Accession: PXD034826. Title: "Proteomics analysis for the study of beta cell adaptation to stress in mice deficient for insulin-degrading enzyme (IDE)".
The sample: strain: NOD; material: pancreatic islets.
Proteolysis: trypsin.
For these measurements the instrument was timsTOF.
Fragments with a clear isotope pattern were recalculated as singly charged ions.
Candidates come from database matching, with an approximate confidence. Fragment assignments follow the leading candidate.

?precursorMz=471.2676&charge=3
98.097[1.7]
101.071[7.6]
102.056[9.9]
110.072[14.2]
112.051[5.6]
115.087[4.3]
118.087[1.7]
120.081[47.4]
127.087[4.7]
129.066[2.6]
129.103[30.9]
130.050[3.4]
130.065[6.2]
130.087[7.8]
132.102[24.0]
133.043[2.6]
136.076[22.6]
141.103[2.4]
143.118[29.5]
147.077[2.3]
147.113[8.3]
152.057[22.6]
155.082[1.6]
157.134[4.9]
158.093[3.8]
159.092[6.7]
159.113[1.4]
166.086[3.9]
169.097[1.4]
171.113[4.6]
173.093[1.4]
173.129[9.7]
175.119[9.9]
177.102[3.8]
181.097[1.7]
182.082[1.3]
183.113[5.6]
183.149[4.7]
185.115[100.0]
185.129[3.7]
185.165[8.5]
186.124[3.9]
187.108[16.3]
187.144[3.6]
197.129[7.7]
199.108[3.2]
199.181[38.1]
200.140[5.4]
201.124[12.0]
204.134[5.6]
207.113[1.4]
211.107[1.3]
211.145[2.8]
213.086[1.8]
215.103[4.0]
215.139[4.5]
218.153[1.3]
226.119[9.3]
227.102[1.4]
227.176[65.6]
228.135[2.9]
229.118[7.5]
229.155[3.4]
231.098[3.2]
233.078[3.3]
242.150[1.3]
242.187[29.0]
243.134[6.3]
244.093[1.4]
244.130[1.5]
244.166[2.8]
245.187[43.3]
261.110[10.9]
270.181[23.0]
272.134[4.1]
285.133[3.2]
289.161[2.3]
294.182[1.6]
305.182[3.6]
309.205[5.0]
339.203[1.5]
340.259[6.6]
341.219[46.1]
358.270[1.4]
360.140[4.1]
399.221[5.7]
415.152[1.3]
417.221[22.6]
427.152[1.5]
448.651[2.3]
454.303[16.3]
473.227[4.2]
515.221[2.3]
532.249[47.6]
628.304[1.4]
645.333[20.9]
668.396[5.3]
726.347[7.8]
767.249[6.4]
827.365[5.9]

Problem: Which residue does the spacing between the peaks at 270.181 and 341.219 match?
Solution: Measured gap 71.038 versus residue mass 71.037: a match to alanine (A).

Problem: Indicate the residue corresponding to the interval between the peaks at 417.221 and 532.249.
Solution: A residue mass of 115.027, that of aspartate (D), matches the observed gap of 115.028.

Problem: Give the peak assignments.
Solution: 101.07 imm. Q, 143.12 a1, 158.09 y1-NH3, 171.11 b1, 175.12 y1, 242.19 a2, 270.18 b2, 272.13 y2-NH3, 289.16 y2, 341.22 b3, 399.22 int AIVD, 417.22 y3, 454.30 b4, 515.22 y4-NH3, 532.25 y4, 628.30 y5-NH3, 645.33 y5, 668.40 b6

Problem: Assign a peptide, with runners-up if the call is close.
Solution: [+57.0215]-LVAIVDVIDQNR
Match confidence: 90%

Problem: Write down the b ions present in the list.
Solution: b1, b2, b3, b4 and b6.

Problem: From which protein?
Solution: Large ribosomal subunit protein eL14 (Rpl14, Q9CR57), residues 24 to 35 (shared; other genes: 1).

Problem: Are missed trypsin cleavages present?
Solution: None.

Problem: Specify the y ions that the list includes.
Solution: y1, y2, y3, y4 and y5.